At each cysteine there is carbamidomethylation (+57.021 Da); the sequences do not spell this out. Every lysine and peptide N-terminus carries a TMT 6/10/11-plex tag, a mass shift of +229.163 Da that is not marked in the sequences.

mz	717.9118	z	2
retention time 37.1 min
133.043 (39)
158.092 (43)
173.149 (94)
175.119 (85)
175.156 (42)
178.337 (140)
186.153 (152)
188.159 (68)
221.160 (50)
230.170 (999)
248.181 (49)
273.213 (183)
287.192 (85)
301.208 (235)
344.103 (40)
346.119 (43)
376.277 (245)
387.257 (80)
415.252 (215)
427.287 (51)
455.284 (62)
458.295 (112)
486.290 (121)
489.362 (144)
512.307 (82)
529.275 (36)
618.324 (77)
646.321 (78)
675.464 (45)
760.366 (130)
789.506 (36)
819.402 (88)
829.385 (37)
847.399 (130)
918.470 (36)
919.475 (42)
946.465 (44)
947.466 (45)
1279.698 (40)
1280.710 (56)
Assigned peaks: {"y1 +K": 376.277, "y2 +I": 489.362, "y4 +SV": 675.464, "y5 +N": 789.506, "b1 +A": 301.208, "b2 +N": 415.252, "b3 +A": 486.290, "b4 +C": 646.321, "b5 +N": 760.366, "b6 +S": 847.399, "b7 +V": 946.465, "b6-H2O": 829.385, "a1": 273.213, "a2": 387.257, "a3": 458.295, "a4": 618.324, "a6": 819.402, "a7": 918.470, "int. NAC": 346.119, "immonium C(cam)": 133.043, "tag ion": 230.170, "a7 isotope": 919.475, "b7 isotope": 947.466}
Leading candidate: ANACNSVIK (99%)
Modified residues: only the fixed ones
Share of listed intensity explained: 73%
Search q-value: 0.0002
Protein: Sarcoplasmic/endoplasmic reticulum calcium ATPase 2 (ATP2A2, P16615)
Location: 468-476
Precursor neutral mass: 1433.809 Da

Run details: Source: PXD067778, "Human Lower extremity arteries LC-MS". Sample organism: Homo sapiens. Experimental condition: material: lower extremity artery. Cleaved with trypsin. The peptide ions were fragmented by HCD; the mass spectrometer was TripleTOF 5600.